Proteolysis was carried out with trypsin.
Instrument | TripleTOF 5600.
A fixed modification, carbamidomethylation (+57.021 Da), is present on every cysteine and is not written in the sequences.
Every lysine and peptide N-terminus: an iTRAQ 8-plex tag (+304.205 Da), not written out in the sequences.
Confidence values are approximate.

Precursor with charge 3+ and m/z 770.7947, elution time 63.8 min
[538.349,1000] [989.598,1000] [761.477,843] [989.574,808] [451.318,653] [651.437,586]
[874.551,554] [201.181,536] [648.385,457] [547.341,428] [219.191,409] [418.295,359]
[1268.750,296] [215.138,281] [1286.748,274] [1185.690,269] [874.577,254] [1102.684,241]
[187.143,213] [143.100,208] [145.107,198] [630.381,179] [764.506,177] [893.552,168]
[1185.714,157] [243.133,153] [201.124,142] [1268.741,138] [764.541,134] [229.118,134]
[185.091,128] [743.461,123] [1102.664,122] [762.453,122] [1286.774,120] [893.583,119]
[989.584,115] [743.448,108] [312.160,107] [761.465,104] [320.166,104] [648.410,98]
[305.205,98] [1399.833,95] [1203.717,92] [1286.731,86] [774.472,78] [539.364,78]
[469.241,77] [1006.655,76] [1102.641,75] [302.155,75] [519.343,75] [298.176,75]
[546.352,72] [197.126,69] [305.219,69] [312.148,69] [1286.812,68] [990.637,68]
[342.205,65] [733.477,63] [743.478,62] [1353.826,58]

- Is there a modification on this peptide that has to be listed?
  No, there is none to report.

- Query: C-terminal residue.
  Lysine (K).

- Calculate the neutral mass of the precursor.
  With 1.00728 as the proton mass, (m/z − 1.00728) × 3 = 2309.362 Da.

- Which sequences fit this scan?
  LETLIDLTTIEILSK
Certainty: 99%

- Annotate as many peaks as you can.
  187.143 is internal TL-CO | 201.124 is internal LS | 215.138 is internal TL | 229.118 is internal ID | 243.133 is internal IE | 418.295 is b1 | 451.318 is y1 | 519.343 is a2 | 538.349 is y2 | 547.341 is b2 | 630.381 is b3-H2O | 648.385 is b3 | 651.437 is y3 | 733.477 is a4 | 743.461 is b4-H2O | 761.477 is b4 | 764.506 is y4 | 874.551 is b5 | 893.552 is y5 | 989.584 is b6 | 1006.655 is y6 | 1102.664 is b7 | 1185.714 is b8-H2O | 1203.717 is b8 | 1286.748 is b9-H2O | 1399.833 is b10-H2O

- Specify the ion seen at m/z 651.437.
  The peak at m/z 651.437 is y3: the last 3 residues (LSK), charge 1+.

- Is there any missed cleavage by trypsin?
  No site was missed.

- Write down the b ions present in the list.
  b1, b2, b3, b4, b5, b6, b7 and b8.